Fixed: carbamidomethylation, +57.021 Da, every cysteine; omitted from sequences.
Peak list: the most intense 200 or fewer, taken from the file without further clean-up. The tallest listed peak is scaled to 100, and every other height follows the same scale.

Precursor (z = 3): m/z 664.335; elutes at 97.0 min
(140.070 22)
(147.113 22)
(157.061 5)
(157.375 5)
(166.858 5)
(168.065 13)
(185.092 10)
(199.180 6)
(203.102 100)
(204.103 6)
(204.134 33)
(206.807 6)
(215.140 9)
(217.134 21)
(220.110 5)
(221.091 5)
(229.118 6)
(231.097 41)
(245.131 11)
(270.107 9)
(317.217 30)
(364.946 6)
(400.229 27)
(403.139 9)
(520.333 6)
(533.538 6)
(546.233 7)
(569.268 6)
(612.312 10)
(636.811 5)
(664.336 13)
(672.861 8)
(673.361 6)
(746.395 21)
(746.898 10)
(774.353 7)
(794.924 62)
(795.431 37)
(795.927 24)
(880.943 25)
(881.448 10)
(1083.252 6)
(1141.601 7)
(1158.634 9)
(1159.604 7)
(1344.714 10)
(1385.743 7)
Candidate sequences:
1) TEGDPFWDTIRDQILGK	99%
Modified residues: none; Chemical formula: C89H135N23O29; Explained intensity: 66%; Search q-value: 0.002; Observed mass: 1989.983 Da
Marked peaks: 147.113 y1, 203.102 a2, 204.134 y2, 231.097 b2, 270.107 b3-H2O, 317.217 y3, 403.139 b4, 546.233 int(DPFW), 672.861 y11++, 673.361 y11++ 13C, 746.395 y12++, 746.898 y12++ 13C, 794.924 y13++, 795.431 y13++ 13C, 795.927 y13++ 13C2, 880.943 y15++, 881.448 y15++ 13C, 1141.601 y10-NH3, 1158.634 y10, 1344.714 y11

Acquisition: The study compares short-read, long-read and hybrid metagenomic assemblies for gene and protein prediction. For one human fecal sample from a healthy volunteer, metatranscriptomic and metaproteomic data were used to check the metagenome-based protein predictions. The single metaproteomic run is searched against the predicted protein databases. Sample conditions: organism: human gut metagenome; material: feces; clinical group: healthy; extract: protein fraction from sequential DNA/RNA/protein extraction, in-gel tryptic digest. Digested with trypsin. Which instrument? Q Exactive HF.